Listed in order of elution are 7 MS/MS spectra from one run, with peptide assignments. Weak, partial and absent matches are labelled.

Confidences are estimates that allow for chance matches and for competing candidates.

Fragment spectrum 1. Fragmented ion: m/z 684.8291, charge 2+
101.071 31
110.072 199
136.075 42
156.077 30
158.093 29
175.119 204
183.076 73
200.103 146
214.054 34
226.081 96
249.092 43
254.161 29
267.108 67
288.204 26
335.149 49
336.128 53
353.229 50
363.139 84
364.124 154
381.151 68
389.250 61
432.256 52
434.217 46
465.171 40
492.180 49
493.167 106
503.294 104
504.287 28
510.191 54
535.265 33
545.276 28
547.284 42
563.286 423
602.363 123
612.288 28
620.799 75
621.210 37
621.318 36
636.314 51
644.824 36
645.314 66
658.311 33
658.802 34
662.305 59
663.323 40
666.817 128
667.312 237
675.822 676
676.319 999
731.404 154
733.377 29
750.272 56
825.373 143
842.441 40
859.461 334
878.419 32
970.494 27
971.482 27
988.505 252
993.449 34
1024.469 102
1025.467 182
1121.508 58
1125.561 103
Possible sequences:
- (+42.01)-SNHEQEVNTLR, 85%
- anything else, 15%
Cleavages seen: 9 of 10
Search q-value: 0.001
Taxon: Homo sapiens
Peak labels: 175.119 (y1), 288.204 (y2), 389.250 (y3), 503.294 (y4), 602.363 (y5), 731.404 (y6), 859.461 (y7), 988.505 (y8), 1125.561 (y9), 563.286 (y9^2+), 381.151 (b3), 510.191 (b4), 158.093 (y1-17), 842.441 (y7-17), 970.494 (y8-18), 971.482 (y8-17), 226.081 (b2-18), 363.139 (b3-18), 364.124 (b3-17), 492.180 (b4-18), 493.167 (b4-17), 750.272 (b6-17), 675.822 (parent-18^2+), 676.319 (parent-17^2+), 267.108 (int(HE)), 101.071 (imm(Q)), 110.072 (imm(H))

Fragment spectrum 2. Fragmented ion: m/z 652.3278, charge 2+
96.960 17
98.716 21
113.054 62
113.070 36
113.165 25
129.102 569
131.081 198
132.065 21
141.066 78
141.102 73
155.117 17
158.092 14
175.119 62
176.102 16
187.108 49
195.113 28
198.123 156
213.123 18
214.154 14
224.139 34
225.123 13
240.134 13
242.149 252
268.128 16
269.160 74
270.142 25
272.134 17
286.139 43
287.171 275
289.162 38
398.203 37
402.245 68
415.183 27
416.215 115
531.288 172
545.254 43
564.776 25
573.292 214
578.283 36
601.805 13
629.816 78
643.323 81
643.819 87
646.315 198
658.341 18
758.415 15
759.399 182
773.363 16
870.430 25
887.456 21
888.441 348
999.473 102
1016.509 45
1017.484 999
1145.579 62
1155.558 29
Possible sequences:
- TK(+58.01)EEINELNR, 75%
- anything else, 25%
Peak labels: 175.119 (y1), 289.162 (y2), 402.245 (y3), 531.288 (y4), 758.415 (y6), 887.456 (y7), 1016.509 (y8), 601.805 (y9^2+), 773.363 (b6), 158.092 (y1-17), 272.134 (y2-17), 870.430 (y7-17), 999.473 (y8-17), 270.142 (b2-18), 643.323 (parent-18^2+), 643.819 (parent-17^2+)

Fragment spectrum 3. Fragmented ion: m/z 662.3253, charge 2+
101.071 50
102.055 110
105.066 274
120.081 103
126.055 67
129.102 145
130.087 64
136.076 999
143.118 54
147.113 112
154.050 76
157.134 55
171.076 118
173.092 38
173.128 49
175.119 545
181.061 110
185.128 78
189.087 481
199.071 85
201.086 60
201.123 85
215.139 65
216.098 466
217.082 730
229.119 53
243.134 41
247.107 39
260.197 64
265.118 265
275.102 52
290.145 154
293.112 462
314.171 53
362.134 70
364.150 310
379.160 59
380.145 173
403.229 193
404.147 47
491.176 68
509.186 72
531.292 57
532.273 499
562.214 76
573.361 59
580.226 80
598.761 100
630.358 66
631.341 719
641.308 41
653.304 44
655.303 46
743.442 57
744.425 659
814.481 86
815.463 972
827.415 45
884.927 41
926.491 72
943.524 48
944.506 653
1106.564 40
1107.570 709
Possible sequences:
- SQ(+0.98)YEALVEIN(+0.98)R, 98%
Cleavages seen: 9 of 10
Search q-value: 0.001
Taxon: Homo sapiens
Peak labels: 175.119 (y1), 290.145 (y2), 403.229 (y3), 532.273 (y4), 631.341 (y5), 744.425 (y6), 815.463 (y7), 944.506 (y8), 1107.570 (y9), 217.082 (b2), 380.145 (b3), 509.186 (b4), 580.226 (b5), 926.491 (y8-18), 199.071 (b2-18), 362.134 (b3-18), 491.176 (b4-18), 562.214 (b5-18), 189.087 (a2), 157.134 (int(AL-28)), 173.092 (int(EA-28)), 185.128 (int(AL)), 201.086 (int(EA)), 201.123 (int(VE-28)), 215.139 (int(EI-28)), 229.119 (int(VE)), 243.134 (int(EI)), 265.118 (int(Q(+0.98)Y-28)), 293.112 (int(Q(+0.98)Y)), 314.171 (int(EAL)), 364.150 (int(YEA)), 102.055 (imm(E)), 136.076 (imm(Y))

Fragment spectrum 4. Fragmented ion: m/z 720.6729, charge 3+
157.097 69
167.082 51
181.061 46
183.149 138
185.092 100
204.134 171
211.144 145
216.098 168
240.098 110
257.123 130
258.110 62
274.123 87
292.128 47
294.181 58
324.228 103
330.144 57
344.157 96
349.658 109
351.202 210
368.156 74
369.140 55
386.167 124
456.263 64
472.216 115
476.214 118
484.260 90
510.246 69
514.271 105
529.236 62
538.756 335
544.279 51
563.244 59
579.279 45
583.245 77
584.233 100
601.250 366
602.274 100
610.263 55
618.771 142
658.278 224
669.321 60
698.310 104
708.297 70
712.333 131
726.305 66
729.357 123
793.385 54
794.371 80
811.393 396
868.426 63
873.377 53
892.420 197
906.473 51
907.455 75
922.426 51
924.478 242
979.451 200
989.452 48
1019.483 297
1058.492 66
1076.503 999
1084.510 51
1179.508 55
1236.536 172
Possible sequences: none found

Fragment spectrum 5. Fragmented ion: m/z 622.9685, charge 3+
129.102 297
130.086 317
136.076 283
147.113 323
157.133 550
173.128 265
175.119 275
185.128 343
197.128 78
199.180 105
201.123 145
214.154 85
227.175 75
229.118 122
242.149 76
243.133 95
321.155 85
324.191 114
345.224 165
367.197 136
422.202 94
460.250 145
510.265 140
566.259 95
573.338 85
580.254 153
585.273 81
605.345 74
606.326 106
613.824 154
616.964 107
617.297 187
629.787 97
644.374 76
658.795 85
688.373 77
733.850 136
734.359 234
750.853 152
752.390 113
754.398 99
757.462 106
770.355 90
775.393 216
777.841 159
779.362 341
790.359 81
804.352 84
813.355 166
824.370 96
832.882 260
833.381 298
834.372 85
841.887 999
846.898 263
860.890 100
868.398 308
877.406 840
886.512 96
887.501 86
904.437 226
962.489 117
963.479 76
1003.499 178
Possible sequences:
- LASELNHVQEVLEGYK with a calcium ion in place of two protons (+37.947 Da); the site is not settled, 90%
Peak labels: 147.113 (y1), 367.197 (y3), 733.850 (y12^2+), 841.887 (y14^2+), 877.406 (y15^2+), 585.273 (y15^3+), 185.128 (b2), 580.254 (b10^2+), 629.787 (b11^2+), 750.853 (b13^2+), 779.362 (b14^2+), 860.890 (b15^2+), 129.102 (y1-18), 130.086 (y1-17), 832.882 (y14-18^2+), 833.381 (y14-17^2+), 868.398 (y15-18^2+), 770.355 (b14-18^2+), 157.133 (a2), 616.964 (parent-18^3+), 617.297 (parent-17^3+), 243.133 (int(EL)), 136.076 (imm(Y))

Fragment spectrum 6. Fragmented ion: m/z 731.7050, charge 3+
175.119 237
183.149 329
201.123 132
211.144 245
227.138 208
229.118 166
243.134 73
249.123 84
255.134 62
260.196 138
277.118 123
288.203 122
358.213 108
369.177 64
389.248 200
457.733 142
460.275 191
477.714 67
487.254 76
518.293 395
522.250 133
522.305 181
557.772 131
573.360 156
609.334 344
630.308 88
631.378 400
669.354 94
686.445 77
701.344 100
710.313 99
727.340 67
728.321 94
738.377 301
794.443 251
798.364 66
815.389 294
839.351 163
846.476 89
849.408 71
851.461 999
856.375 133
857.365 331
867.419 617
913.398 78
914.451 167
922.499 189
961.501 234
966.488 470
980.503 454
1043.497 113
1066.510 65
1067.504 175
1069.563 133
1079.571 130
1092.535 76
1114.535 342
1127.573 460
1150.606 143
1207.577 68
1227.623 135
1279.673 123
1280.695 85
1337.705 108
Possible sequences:
- K(+57.02)SDLEANVEALVEESSFLR, 20%
- KSD(+57.02)LEANVEALVEESSFLR, 20%
- KSDLE(+57.02)ANVEALVEESSFLR, 20%
- (+57.02)-KSDLEANVEALVEESSFLR, 10%
- anything else, 30%
Peak labels for the first candidate: 175.119 (y1), 288.203 (y2), 522.305 (y4), 609.334 (y5), 738.377 (y6), 867.419 (y7), 966.488 (y8), 1079.571 (y9), 1150.606 (y10), 630.308 (b5), 701.344 (b6), 815.389 (b7), 914.451 (b8), 457.733 (b8^2+), 1043.497 (b9), 522.250 (b9^2+), 1114.535 (b10), 557.772 (b10^2+), 1227.623 (b11), 849.408 (y7-18), 798.364 (b7-17)

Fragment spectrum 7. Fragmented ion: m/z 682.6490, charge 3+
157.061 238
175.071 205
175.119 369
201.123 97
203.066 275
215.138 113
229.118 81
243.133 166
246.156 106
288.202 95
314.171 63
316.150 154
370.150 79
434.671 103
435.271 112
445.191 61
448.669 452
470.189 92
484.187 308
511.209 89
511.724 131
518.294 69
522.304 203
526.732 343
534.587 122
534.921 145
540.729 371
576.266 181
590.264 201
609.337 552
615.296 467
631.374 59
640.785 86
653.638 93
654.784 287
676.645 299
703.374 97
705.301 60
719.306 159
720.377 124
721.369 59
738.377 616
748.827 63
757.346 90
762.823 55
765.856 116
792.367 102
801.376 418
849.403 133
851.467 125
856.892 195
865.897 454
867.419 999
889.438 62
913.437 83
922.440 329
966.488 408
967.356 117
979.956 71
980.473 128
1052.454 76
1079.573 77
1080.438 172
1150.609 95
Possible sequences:
- SDLEANVEALVEESSFLR with a calcium ion in place of two protons (+37.947 Da) (unlocalised), 90%
Taxon: Homo sapiens
Peak labels: 175.119 (y1), 288.202 (y2), 435.271 (y3), 522.304 (y4), 609.337 (y5), 738.377 (y6), 867.419 (y7), 966.488 (y8), 1079.573 (y9), 1150.609 (y10), 765.856 (y13^2+), 801.376 (y14^2+), 865.897 (y15^2+), 922.440 (y16^2+), 615.296 (y16^3+), 979.956 (y17^2+), 653.638 (y17^3+), 203.066 (b2), 316.150 (b3), 445.191 (b4), 849.403 (y7-18), 757.346 (y13-17^2+), 792.367 (y14-18^2+), 856.892 (y15-18^2+), 913.437 (y16-18^2+), 175.071 (a2), 676.645 (parent-18^3+), 201.123 (int(DL-28)), 215.138 (int(LE-28)), 229.118 (int(DL)), 243.133 (int(LE)), 314.171 (int(LEA))

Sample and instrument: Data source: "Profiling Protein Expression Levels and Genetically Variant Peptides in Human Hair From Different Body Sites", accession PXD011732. Source species: Homo sapiens. Hair shafts from four body sites of subjects were analysed by label-free shotgun proteomics to test whether protein profiles and genetically variant peptides depend on anatomic site. The aim is forensic identification of individuals and of the site of origin of hair. The digest was prepared with trypsin. Measured on Q Exactive (HCD).